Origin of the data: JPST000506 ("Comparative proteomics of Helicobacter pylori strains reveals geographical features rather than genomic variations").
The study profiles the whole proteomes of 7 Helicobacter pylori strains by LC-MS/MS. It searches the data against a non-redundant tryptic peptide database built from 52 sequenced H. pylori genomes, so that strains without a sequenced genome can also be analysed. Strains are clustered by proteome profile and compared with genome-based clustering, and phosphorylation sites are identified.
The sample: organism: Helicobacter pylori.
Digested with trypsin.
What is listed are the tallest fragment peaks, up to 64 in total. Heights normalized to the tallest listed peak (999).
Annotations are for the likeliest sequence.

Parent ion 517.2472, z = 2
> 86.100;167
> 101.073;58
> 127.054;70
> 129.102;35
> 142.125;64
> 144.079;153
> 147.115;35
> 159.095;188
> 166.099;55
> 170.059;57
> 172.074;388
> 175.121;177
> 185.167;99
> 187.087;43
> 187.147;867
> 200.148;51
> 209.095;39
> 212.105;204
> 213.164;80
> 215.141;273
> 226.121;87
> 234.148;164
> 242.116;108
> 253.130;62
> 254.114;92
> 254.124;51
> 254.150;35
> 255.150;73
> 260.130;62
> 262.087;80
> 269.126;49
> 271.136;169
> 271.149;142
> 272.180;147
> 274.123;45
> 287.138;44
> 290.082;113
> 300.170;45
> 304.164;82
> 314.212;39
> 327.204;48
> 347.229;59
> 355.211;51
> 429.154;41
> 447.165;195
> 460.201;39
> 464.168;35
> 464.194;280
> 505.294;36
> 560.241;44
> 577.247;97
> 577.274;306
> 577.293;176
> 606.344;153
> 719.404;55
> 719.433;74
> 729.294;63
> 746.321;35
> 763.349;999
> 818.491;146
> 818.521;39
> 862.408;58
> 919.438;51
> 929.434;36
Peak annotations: 763.349 y5, 172.074 b2, 577.274 y4, 464.194 y3, 447.165 y3-17, 159.095 immonium W, 175.121 y1, 271.136 b3, 144.079 a2, 254.114 b3-17, 304.164 y2, 253.130 b3-18, 862.408 y6, 919.438 y7, 300.170 internal-WL, 274.123 internal-LC[+57.0215], 287.138 y2-17, 560.241 y4-17, 460.201 internal-WLC[+57.0215], 746.321 y5-17
Ranking:
1. NGVWLC[+57.0215]ER	almost certain
Modified residues: carbamidomethylation on C6 | Theoretical neutral mass: 1032.4811 Da | Precursor mass error: -1.2 ppm | Matched intensity: 44% | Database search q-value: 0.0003 | Protein: 2-dehydro-3-deoxyphosphooctonate aldolase (kdsA, P56060) | Position in protein: 166-173 | Precursor neutral mass: 1032.480 Da | Order not shown by the fragments: none